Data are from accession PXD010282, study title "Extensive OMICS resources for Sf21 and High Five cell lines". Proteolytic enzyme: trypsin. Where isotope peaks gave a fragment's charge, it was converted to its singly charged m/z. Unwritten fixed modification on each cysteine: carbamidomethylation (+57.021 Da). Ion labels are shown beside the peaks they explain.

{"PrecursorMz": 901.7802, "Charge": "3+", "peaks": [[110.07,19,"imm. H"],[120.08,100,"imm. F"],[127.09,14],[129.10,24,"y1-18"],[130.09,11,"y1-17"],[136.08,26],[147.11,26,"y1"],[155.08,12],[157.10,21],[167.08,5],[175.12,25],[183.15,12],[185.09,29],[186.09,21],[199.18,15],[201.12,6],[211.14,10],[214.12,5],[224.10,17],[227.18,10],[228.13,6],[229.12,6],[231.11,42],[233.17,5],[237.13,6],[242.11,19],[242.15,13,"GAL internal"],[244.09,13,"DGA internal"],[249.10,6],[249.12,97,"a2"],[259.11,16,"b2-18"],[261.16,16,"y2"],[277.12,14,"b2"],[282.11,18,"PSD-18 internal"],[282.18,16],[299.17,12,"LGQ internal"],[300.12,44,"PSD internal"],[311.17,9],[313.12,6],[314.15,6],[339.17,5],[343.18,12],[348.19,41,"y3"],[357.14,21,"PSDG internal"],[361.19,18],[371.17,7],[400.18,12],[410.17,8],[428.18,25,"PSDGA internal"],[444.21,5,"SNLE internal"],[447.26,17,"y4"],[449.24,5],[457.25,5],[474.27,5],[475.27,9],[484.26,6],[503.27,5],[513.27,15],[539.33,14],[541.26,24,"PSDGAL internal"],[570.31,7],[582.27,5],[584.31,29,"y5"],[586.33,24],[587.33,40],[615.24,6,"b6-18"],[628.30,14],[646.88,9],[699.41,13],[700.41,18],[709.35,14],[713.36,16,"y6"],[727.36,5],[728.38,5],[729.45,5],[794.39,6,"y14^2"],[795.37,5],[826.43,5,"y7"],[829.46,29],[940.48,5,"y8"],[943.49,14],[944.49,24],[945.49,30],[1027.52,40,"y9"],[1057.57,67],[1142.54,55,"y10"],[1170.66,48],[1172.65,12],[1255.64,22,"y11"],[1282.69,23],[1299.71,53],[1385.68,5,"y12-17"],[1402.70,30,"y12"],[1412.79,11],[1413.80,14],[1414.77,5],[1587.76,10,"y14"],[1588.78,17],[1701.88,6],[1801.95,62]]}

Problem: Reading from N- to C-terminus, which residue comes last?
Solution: It is lysine (K).

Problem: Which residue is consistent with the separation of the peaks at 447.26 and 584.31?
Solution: The spacing comes out at 137.05. That corresponds to histidine (H), residue mass 137.06.

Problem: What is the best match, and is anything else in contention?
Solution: EFPSDGALSVLGQFLDSNLEHVSNK (prob. 0.99)

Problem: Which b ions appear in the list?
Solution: b2.

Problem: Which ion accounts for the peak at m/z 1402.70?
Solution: m/z 1402.70 is labelled y12, which refers to the last 12 residues (FLDSNLEHVSNK), charge 1+.

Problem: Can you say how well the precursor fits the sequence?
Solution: From the calculated m/z, 901.7802, an error of 0.0 ppm follows.